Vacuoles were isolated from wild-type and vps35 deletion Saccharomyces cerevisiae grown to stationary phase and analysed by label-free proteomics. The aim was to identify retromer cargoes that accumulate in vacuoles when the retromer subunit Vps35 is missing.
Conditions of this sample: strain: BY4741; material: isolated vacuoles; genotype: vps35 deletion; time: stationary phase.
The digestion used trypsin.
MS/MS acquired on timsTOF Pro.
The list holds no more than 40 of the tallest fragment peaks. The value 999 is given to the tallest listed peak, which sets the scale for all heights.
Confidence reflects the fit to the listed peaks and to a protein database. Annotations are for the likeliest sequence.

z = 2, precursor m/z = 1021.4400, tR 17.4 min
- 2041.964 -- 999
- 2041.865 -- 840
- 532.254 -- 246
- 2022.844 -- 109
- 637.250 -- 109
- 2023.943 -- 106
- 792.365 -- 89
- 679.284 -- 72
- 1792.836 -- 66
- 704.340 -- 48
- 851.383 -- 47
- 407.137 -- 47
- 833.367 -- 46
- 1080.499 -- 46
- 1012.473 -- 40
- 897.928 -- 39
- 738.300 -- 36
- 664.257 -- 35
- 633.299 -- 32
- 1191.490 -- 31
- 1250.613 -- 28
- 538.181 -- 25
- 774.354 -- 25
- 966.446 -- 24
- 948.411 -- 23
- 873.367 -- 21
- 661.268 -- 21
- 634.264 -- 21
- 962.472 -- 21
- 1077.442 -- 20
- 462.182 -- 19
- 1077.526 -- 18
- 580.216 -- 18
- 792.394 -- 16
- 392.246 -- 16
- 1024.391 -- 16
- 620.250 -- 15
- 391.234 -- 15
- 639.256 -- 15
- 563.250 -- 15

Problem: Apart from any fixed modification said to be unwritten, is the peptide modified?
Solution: No, there is none to report.

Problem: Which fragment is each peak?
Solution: y(4)+ (532.254) | y(5)+ +T (633.299) | y(6)+ +A (704.340) | y(7)+ +E (833.367) | y(8)+ +D (948.411) | y(9)+ +E (1077.442) | y(10)+ +N (1191.490) | b(4)+ (407.137) | b(5)+ +M (538.181) | b(6)+ +V (637.250) | b(7)+ +T (738.300) | b(8)+ +L (851.383) | precursor+ (2041.865)

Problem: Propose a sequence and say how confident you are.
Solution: {"MMGSMVTLNEDEATPEMR": "99%"}